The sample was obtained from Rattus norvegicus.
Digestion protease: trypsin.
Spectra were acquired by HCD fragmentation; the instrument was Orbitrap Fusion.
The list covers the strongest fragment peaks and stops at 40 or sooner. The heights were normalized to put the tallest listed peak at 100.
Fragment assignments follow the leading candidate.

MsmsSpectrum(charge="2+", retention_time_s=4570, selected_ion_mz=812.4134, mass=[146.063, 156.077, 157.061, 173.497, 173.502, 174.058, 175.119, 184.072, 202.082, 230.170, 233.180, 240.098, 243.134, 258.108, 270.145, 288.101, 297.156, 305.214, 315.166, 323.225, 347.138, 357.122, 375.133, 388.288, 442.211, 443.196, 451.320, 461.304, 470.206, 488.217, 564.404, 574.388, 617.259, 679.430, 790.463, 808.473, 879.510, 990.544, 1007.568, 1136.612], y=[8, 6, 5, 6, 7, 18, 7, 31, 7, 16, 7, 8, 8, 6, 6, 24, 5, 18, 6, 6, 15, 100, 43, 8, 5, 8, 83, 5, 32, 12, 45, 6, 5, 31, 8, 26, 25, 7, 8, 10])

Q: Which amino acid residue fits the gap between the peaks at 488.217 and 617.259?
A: Here the gap is 129.042, a match for glutamate (E) with its residue mass of 129.043.

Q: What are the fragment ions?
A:
| m/z | ion |
|---|---|
| 451.320 | y1 |
| 564.404 | y2 |
| 679.430 | y3 |
| 808.473 | y4 |
| 879.510 | y5 |
| 1007.568 | y6 |
| 1136.612 | y7 |
| 174.058 | b1 |
| 288.101 | b2 |
| 375.133 | b3 |
| 488.217 | b4 |
| 617.259 | b5 |
| 790.463 | y4-H2O |
| 990.544 | y6-NH3 |
| 357.122 | b3-H2O |
| 470.206 | b4-H2O |
| 146.063 | a1 |
| 347.138 | a3 |
| 184.072 | int. NS-H2O |
| 202.082 | int. NS |
| 240.098 | int. EQ-H2O |
| 243.134 | int. LE |
| 258.108 | int. EQ |
| 297.156 | int. NSL-H2O |
| 315.166 | int. NSL |
| 305.214 | whole tag |

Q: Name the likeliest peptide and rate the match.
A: [Acetyl]-MNSLEQAEDLK[TMTpro]
How sure: almost certain
Alternatives: none

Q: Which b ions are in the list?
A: b1, b2, b3, b4 and b5.

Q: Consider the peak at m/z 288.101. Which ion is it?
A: Identity of m/z 288.101: b2 - the first 2 residues (MN), charge 1+.